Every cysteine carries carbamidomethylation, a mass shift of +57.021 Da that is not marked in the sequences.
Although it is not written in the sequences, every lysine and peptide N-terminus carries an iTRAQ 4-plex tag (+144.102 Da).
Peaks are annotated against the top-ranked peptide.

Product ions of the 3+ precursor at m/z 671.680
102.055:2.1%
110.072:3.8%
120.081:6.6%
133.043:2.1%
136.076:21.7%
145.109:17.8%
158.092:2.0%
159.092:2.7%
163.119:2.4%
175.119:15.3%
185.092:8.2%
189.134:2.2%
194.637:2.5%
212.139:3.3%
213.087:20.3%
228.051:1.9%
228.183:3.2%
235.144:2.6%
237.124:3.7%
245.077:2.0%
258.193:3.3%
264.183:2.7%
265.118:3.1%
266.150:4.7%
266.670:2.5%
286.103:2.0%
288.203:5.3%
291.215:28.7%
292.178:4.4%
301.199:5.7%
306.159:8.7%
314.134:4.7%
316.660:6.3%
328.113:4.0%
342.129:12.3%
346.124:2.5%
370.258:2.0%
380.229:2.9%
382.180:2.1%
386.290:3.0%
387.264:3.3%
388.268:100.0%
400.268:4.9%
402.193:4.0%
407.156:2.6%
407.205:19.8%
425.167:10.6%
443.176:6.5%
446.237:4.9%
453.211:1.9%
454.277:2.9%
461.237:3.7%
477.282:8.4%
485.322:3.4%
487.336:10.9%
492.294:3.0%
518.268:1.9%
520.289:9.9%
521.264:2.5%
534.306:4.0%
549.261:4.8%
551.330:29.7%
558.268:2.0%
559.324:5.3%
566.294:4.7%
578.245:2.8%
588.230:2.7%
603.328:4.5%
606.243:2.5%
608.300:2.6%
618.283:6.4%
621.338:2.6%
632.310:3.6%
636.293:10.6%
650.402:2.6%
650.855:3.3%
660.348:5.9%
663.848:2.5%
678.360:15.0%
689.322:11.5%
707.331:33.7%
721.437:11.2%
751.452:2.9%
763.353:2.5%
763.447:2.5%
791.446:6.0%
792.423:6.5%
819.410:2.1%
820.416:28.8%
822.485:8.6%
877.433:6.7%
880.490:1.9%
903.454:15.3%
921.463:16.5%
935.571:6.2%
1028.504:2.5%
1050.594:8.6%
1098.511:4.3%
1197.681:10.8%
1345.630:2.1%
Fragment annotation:
| m/z | ion |
|---|---|
| 102.055 | imm E |
| 120.081 | imm F |
| 133.043 | imm C(cam) |
| 136.076 | imm Y |
| 145.109 | tag ion |
| 185.092 | internal PD-28 |
| 194.637 | y2^2 |
| 213.087 | internal PD |
| 237.124 | internal TY-28 |
| 245.077 | internal DE |
| 265.118 | internal TY |
| 291.215 | y1 |
| 314.134 | internal TPD |
| 328.113 | internal DET-18 |
| 342.129 | internal PDE |
| 346.124 | internal DET |
| 370.258 | y2-18 |
| 388.268 | y2 |
| 402.193 | b2 |
| 443.176 | internal TPDE |
| 461.237 | internal TYVP |
| 487.336 | y3 |
| 521.264 | a3 |
| 549.261 | b3 |
| 606.243 | internal PDETY |
| 608.300 | a4 |
| 618.283 | b4-18 |
| 636.293 | b4 |
| 650.402 | y4 |
| 689.322 | b5-18 |
| 707.331 | b5 |
| 751.452 | y5 |
| 792.423 | a6 |
| 820.416 | b6 |
| 877.433 | y14-18^2 |
| 880.490 | y6 |
| 903.454 | b7-18 |
| 921.463 | b7 |
| 1345.630 | b11-18 |
Candidate peptides:
- PCFSALTPDETYVPK: 99%
Modified residues: only the fixed ones | Chemical formula: C86[13C]6H141N19[15N]2O27S | Theoretical neutral mass: 2012.0168 Da | Intensity explained: 57% | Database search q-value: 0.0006 | Order not fixed by the main ion series: P1-C2, P8-D9

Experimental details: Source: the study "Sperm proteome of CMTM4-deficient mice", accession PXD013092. Origin (species): Mus musculus. Experimental condition: material: sperm; itraq mix: Cmtm4 knockout and wild type. The enzyme used for digestion was trypsin. Instrument used: Q Exactive.